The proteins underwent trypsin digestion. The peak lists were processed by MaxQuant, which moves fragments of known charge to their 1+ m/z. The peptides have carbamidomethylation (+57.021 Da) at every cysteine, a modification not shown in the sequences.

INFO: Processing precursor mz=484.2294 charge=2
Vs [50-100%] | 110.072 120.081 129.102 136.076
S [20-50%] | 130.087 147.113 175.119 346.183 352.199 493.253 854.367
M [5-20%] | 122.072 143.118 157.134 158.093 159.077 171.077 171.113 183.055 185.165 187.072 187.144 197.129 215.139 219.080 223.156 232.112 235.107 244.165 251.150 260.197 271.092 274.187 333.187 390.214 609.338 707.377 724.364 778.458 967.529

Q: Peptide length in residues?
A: Number of residues: 8.

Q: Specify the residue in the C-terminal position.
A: Lysine (K)

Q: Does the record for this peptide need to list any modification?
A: No, there is none to report.

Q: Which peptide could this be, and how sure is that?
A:
1. LGDEYGWK | 98%

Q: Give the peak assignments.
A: y1-H2O at 129.102; y1-NH3 at 130.087; Imm-Y at 136.076; a2 at 143.118; y1 at 147.113; b2 at 171.113; y3 at 390.214; y7 at 854.367

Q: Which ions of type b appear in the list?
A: b2.

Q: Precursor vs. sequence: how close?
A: m/z (calc) = 484.2296; error = -0.5 ppm.

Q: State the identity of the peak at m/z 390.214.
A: The identity of the m/z 390.214 peak is y3: the last 3 residues (GWK), charge 1+.